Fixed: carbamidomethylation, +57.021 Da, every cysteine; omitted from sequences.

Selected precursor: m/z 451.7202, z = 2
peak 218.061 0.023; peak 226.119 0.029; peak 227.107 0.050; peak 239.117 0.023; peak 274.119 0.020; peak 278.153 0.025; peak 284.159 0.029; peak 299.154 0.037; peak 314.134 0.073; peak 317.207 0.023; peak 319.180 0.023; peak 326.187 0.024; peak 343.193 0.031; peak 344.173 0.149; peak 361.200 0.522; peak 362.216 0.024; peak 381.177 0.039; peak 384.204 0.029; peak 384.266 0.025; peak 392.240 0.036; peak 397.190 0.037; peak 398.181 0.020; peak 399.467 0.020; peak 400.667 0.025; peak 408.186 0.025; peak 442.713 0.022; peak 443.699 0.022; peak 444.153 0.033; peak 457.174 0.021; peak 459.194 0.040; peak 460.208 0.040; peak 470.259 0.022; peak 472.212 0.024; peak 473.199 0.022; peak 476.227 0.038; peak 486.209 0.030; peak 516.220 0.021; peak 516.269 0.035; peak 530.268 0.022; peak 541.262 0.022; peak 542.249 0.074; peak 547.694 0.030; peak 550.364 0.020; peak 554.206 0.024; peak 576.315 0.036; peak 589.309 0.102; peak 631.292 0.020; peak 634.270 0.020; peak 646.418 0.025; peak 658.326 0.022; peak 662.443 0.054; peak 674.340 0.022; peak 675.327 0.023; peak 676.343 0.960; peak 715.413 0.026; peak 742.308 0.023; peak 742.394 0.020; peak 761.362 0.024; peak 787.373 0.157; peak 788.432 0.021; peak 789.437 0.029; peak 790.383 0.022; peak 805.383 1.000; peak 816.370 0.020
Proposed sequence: PESIDWR
Certainty: 95%
Not ruled out: PESLDWR [5%]
These differ only by I and L, which have the same mass.
Mods: none; Elemental formula: C40H59N11O13; Calculated monoisotopic mass: 901.4294 Da; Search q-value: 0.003
Matched peaks under the best match:
mz,ion
227.107,b2
314.134,b3
344.173,y2-NH3
361.200,y2
442.713,precursor-H2O^2
459.194,y3-NH3
476.227,y3
542.249,b5
589.309,y4
658.326,y5-H2O
676.343,y5
787.373,y6-H2O
805.383,y6

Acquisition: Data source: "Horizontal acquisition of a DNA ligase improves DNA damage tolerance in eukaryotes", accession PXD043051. Derived from Adineta vaga. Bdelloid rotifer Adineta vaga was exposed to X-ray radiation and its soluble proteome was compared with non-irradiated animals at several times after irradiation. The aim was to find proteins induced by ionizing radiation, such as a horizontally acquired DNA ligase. The sample: material: whole animal soluble protein extract. Digestion of the proteins employed trypsin. These spectra were measured on timsTOF Pro.